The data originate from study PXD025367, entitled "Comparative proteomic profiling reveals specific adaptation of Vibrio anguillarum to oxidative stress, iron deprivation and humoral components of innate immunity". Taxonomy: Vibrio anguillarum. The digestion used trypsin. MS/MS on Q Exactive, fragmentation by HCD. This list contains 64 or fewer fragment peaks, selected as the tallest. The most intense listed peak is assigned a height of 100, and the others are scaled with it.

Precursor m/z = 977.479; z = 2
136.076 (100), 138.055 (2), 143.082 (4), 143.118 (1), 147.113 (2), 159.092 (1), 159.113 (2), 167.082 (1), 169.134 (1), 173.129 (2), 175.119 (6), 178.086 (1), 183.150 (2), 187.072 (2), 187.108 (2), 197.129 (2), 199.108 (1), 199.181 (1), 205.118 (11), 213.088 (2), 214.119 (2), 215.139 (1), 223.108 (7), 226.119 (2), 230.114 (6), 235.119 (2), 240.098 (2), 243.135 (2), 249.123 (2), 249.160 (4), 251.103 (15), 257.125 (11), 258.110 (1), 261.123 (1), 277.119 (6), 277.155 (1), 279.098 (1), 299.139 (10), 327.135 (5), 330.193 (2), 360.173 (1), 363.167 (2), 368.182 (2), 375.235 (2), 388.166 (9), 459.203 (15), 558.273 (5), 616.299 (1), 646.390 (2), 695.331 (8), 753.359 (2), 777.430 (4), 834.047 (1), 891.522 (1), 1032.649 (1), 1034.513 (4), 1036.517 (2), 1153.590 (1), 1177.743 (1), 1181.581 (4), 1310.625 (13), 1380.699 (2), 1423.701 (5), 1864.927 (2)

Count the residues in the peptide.
Peptide length = 16 residues.

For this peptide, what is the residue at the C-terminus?
The residue is valine (V).

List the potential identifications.
- (+43.01)-VNMAVHPLEFELYYSV, 90%

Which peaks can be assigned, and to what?
136.076,imm(Y)
251.103,int YS
459.203,b4+
1310.625,b11+
257.125,b2+
205.118,y2+
299.139,int YY-CO
388.166,b3+
695.331,b6+
223.108,int YS-CO
277.119,int EF
558.273,b5+
327.135,int YY
1423.701,b12+
249.160,int LY-CO
143.082,b1+
1034.513,b9+
1181.581,b10+
240.098,b2-NH3+
243.135,int LE
235.119,int HP
249.123,int EF-CO
368.182,y3+
187.108,y2-H2O+
616.299,int PLEFE
215.139,int LE-CO
360.173,a3+
1153.590,a10+
277.155,int LY

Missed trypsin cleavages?
No missed sites.

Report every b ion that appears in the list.
b1, b2, b3, b4, b5, b6, b9, b10, b11 and b12.